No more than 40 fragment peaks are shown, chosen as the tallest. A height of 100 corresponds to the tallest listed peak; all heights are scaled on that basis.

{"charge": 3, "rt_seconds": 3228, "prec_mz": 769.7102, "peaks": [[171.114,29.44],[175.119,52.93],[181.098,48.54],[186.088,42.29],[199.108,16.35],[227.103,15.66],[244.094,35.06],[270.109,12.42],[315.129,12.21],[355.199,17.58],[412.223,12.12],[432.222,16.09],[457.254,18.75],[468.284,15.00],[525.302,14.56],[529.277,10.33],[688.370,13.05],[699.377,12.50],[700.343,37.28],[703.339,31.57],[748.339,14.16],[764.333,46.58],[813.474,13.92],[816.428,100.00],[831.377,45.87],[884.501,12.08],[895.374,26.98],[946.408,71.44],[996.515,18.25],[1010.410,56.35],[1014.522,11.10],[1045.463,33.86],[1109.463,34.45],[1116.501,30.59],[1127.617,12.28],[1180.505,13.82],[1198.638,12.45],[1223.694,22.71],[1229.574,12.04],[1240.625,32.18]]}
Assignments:
mz,ion
171.114,int(AV)
175.119,y1
181.098,int(PT-H2O)
186.088,int(GQ)
199.108,int(PT)
355.199,int(PSAV)
432.222,y3
468.284,b5
525.302,b6
688.370,b7
764.333,y6
816.428,b8
831.377,y7-CH4SO
895.374,y7
946.408,y8-CH4SO
996.515,b10-H2O
1010.410,y8
1014.522,b10
1109.463,y9
1127.617,b11
1180.505,y10
1198.638,b12
Top candidate: IPSAVGYQPTLAVDMGQM[Oxidation]QER - 80% / IPSAVGYQPTLAVDM[Oxidation]GQMQER - 20%
Positional isomers that this scan does not fully resolve.

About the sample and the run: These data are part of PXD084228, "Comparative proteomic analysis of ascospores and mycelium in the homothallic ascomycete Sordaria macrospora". Species of origin: Sordaria macrospora. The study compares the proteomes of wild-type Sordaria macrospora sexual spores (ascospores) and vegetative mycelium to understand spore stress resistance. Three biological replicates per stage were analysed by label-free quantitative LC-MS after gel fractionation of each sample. Sample conditions: genotype: wild type; medium: SWG medium. Enzymatic digestion was performed using trypsin. Run on Q Exactive HF, fragmented with HCD.